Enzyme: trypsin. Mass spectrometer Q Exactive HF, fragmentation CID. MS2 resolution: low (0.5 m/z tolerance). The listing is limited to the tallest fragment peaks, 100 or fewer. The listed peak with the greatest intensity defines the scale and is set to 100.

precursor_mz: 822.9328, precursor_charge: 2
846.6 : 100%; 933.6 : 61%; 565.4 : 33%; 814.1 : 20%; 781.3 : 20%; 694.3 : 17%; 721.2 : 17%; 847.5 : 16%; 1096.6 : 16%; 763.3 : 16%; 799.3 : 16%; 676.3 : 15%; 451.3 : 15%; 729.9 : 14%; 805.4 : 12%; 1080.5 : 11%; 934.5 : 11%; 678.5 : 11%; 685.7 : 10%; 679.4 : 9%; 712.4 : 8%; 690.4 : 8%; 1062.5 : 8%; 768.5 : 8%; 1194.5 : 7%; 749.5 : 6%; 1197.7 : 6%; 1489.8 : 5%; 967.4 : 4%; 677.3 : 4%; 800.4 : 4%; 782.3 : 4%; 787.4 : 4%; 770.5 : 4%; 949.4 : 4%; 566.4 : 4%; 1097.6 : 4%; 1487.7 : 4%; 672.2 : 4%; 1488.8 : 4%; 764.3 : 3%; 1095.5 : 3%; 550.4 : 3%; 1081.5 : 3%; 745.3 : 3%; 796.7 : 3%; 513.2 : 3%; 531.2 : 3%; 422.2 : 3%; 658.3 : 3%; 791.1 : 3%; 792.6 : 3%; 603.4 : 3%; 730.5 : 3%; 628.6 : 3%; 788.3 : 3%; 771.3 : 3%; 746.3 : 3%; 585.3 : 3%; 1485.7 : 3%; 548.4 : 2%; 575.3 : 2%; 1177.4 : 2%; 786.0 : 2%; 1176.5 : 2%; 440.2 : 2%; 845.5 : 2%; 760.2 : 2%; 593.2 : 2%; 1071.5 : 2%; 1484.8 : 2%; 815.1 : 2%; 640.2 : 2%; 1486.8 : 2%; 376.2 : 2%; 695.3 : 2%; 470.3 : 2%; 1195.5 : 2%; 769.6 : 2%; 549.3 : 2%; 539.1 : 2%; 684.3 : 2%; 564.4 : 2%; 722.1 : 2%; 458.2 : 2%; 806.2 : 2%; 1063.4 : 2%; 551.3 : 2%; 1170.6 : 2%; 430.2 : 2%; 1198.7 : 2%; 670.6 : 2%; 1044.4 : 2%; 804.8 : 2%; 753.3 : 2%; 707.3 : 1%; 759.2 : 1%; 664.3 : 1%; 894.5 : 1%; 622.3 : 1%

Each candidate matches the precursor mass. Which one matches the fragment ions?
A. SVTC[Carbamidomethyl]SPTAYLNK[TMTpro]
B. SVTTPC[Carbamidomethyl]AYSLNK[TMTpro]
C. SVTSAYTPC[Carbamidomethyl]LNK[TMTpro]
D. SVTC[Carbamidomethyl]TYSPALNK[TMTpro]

Best fit: D

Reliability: 0.99
Marked peaks: 451.3 -> y1, 565.4 -> y2, 678.5 -> y3, 749.5 -> y4, 846.6 -> y5, 933.6 -> y6, 1096.6 -> y7, 1197.7 -> y8, 729.9 -> y10++, 712.4 -> b6, 799.3 -> b7, 967.4 -> b9, 1080.5 -> b10, 1194.5 -> b11, 548.4 -> y2-NH3, 531.2 -> b5-H2O, 694.3 -> b6-H2O, 781.3 -> b7-H2O, 949.4 -> b9-H2O, 1062.5 -> b10-H2O, 1176.5 -> b11-H2O, 1177.4 -> b11-NH3, 814.1 -> parent-H2O++, 566.4 -> y2 isotope, 695.3 -> b6-H2O isotope, 782.3 -> b7-H2O isotope, 800.4 -> b7 isotope, 847.5 -> y5 isotope, 934.5 -> y6 isotope, 1063.4 -> b10-H2O isotope, 1081.5 -> b10 isotope, 1097.6 -> y7 isotope, 1195.5 -> b11 isotope, 1198.7 -> y8 isotope